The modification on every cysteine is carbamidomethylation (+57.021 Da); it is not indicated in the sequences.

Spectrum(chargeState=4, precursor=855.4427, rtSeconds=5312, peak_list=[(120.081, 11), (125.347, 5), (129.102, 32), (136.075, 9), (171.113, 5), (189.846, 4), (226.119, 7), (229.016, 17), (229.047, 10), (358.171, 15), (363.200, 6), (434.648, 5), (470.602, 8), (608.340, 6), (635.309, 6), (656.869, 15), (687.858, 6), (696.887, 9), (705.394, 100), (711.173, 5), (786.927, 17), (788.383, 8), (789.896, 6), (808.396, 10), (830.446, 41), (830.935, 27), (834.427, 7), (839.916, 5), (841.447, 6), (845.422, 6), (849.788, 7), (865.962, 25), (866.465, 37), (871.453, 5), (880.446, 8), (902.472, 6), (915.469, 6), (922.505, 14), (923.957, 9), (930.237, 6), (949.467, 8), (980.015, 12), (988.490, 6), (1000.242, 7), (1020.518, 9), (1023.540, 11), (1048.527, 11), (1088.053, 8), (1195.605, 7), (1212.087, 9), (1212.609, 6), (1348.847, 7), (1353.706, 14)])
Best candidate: KFSPIEEAKDVESDLASYPPPAVSSSLVSRGR
How sure: strong
Modifications: none
Elemental formula: C150H240N40O51
Calculated monoisotopic mass: 3417.7416 Da
Backbone bonds with an ion: 14 of 31
Protein match: Protein bassoon (BSN, Q9UPA5)
Position in protein: 3371-3402
Species: Homo sapiens
Observed mass: 3417.742 Da
Matched peaks: F immonium = 120.081, Y immonium = 136.075, internal-AV = 171.113, b3 = 363.200, y14^3 = 470.602, y12^2 = 608.340, y13^2 = 656.869, y14-17^2 = 696.887, y14^2 = 705.394, y15^2 = 786.927, b14^2 = 788.383, y16^2 = 830.446, y17^2 = 865.962, y17^2 M+1 = 866.465, b16-18^2 = 871.453, b16^2 = 880.446, b8 = 902.472, y18^2 = 922.505, b17^2 = 923.957, y27^3 = 949.467, y19^2 = 980.015, y20^2 = 1023.540, y30^3 = 1048.527, y21^2 = 1088.053

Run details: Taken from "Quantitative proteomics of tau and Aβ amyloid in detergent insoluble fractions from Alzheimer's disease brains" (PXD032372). The sample analysed here came from Homo sapiens. The sample: material: frontal cortex; clinical group: Alzheimer's disease. Protease: Lys-N. These are HCD spectra acquired on Orbitrap Eclipse.